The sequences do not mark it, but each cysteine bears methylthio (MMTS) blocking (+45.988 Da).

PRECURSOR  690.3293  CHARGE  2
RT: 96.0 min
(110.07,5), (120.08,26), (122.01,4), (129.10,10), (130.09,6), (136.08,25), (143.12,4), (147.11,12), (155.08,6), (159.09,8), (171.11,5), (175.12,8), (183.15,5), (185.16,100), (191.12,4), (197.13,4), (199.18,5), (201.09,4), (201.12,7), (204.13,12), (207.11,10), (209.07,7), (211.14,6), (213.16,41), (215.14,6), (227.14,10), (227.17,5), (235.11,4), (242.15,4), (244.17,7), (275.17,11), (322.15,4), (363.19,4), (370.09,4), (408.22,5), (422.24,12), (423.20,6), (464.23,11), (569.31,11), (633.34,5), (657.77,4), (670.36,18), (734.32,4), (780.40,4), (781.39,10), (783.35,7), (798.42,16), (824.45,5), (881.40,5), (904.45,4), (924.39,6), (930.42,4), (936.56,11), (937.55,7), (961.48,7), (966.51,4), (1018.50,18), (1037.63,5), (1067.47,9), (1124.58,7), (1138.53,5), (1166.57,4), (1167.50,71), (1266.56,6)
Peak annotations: immonium F 120.08 | y1-H2O 129.10 | y1-NH3 130.09 | immonium Y 136.08 | y1 147.11 | a2 185.16 | y2 204.13 | b2 213.16 | y3 275.17 | int(CGY) 370.09 | y4 422.24 | int(FFAG) 423.20 | y5 569.31 | y6 670.36 | y7-H2O 780.40 | y7-NH3 781.39 | y7 798.42 | y8 961.48 | y9 1018.50 | y10 1167.50 | y11 1266.56
Matches:
  LVCGYQTFFAGK: 99%
Modifications: only the fixed ones
Theoretical neutral mass: 1378.6414 Da
Bond coverage: 11 of 11
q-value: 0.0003

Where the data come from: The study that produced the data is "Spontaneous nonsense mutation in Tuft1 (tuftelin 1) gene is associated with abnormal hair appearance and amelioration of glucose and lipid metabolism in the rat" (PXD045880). The material is from Rattus norvegicus. The study asks how a spontaneous nonsense mutation in the Tuft1 gene, found in the BXH6 recombinant inbred rat strain, affects glucose and lipid metabolism. Liver proteomes of four wild-type and four Tuft1 mutant BXH6 rats were compared by label-free DDA proteomics. The proteins were cleaved with trypsin. Spectra were recorded on Orbitrap Exploris 480 using HCD fragmentation.